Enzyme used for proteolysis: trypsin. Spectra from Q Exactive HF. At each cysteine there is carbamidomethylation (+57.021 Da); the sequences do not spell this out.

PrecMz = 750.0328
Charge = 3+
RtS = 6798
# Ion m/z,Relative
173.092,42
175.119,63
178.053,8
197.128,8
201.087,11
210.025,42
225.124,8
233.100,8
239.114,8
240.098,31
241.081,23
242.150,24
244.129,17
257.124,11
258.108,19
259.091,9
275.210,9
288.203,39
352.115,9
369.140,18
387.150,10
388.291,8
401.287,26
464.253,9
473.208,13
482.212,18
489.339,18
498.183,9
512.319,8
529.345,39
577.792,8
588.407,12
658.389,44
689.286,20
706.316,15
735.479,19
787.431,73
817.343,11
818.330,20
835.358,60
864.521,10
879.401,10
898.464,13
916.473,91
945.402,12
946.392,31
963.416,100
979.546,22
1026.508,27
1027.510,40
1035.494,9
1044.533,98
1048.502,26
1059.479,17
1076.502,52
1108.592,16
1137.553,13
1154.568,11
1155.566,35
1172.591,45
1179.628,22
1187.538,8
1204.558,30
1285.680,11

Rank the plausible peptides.
QYREEEQLQQEEEQLLR
Conf.: very strong

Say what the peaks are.
ion	m/z
y1	175.12
internal EQ-H2O	240.10
internal EE-H2O	241.08
internal QL	242.15
internal QQ	257.12
internal EQ	258.11
internal EE	259.09
y2	288.20
internal EEQ-H2O	369.14
internal EEQ	387.15
y3	401.29
b7-H2O 2+	473.21
b7 2+	482.21
y4-NH3	512.32
y4	529.35
y9-H2O 2+	577.79
y5	658.39
b5-NH3	689.29
b5	706.32
y6	787.43
b6-H2O	817.34
b6-NH3	818.33
b6	835.36
y7-H2O	898.46
y7	916.47
b7-H2O	945.40
b7-NH3	946.39
b7	963.42
y8-NH3	1027.51
y8	1044.53
a8	1048.50
b8-NH3	1059.48
b8	1076.50
y9-NH3	1155.57
y9	1172.59
b9-NH3	1187.54
b9	1204.56
y10	1285.68